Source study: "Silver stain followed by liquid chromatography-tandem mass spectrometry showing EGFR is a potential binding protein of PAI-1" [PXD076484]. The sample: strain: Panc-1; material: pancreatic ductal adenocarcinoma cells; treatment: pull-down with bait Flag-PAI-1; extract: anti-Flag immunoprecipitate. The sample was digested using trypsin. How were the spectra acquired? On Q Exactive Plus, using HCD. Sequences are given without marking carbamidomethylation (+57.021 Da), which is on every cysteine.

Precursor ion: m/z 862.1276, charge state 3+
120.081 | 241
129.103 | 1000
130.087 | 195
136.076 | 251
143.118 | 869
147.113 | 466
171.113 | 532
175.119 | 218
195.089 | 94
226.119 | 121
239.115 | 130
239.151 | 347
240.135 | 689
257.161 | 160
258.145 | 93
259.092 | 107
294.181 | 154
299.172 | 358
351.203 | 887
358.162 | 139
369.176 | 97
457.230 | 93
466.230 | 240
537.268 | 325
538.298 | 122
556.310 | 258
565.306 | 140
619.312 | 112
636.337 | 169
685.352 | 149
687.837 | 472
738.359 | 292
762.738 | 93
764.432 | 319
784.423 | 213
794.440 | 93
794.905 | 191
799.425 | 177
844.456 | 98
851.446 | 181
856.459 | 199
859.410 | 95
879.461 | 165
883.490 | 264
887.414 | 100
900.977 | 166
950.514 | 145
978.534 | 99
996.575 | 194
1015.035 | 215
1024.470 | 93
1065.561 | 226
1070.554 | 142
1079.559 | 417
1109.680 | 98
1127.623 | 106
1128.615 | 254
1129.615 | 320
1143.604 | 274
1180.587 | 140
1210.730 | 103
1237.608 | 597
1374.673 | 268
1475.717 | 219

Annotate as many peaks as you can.
147.113 → y1
294.181 → y2
351.203 → y3
466.230 → y4
537.268 → y5
636.337 → y6
764.432 → y7
879.461 → y8
978.534 → y9
1065.561 → y10
1180.587 → y11
1237.608 → y12
619.312 → y12++
1374.673 → y13
687.837 → y13++
1475.717 → y14
738.359 → y14++
794.905 → y15++
851.446 → y16++
900.977 → y17++
950.514 → y18++
1015.035 → y19++
1079.559 → y20++
1143.604 → y21++
762.738 → y21+++
171.113 → b2
299.172 → b3
556.310 → b5
685.352 → b6
784.423 → b7
883.490 → b8
996.575 → b9
129.103 → y1-H2O
130.087 → y1-NH3
1070.554 → y20-H2O++
538.298 → b5-H2O
844.456 → b16-H2O++
143.118 → a2
856.459 → precursor-NH3+++
195.089 → int. HG
239.115 → int. TH
240.135 → int. KE-H2O
257.161 → int. QK
258.145 → int. KE
259.092 → int. EE
358.162 → int. EEV
457.230 → int. EEVV
120.081 → F immonium

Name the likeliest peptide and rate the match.
GLQKEEVVLLTHGDSVDKVADGFK (0.99)